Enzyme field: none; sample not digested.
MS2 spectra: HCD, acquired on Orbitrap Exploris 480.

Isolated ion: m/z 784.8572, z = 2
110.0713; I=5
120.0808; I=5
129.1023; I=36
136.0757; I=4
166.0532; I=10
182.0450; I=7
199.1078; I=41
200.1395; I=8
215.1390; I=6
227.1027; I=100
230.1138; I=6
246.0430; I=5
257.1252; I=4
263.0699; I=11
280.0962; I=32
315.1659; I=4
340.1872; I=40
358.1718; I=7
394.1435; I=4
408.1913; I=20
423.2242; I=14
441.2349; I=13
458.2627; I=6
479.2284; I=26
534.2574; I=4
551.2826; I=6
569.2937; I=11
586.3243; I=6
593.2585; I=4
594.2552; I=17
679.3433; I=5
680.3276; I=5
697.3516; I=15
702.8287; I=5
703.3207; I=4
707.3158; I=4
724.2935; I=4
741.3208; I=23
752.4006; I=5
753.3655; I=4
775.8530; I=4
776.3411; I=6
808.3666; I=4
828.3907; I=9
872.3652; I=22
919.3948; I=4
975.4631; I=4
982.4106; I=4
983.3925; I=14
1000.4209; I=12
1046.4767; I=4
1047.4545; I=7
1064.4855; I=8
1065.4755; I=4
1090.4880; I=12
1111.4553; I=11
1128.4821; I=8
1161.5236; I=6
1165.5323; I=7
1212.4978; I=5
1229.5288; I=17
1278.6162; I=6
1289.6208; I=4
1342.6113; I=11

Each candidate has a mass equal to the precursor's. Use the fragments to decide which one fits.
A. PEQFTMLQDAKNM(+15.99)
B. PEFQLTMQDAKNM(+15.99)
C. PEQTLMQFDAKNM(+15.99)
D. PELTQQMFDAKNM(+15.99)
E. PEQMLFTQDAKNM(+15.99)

D
Looking at matched b and y ions, we get 11 for A, 11 for B, 15 for C, 21 for D and 11 for E.

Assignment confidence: 0.99
Peak identities:
  166.0532 y1
  280.0962 y2
  408.1913 y3
  479.2284 y4
  594.2552 y5
  741.3208 y6
  872.3652 y7
  1000.4209 y8
  1128.4821 y9
  1229.5288 y10
  1342.6113 y11
  227.1027 b2
  340.1872 b3
  441.2349 b4
  569.2937 b5
  697.3516 b6
  828.3907 b7
  975.4631 b8
  1090.4880 b9
  1161.5236 b10
  1289.6208 b11
  263.0699 y2-NH3
  724.2935 y6-NH3
  808.3666 y7-CH4SO
  982.4106 y8-H2O
  983.3925 y8-NH3
  1064.4855 y9-CH4SO
  1111.4553 y9-NH3
  1165.5323 y10-CH4SO
  1212.4978 y10-NH3
  1278.6162 y11-CH4SO
  423.2242 b4-H2O
  551.2826 b5-H2O
  679.3433 b6-H2O
  680.3276 b6-NH3
  199.1078 a2
  775.8530 prec-H2O²⁺
  776.3411 prec-NH3²⁺
  200.1395 int AK
  215.1390 int LT
  230.1138 int TQ
  257.1252 int QQ
  315.1659 int DAK
  358.1718 int TQQ
  394.1435 int MFD
  120.0808 immonium F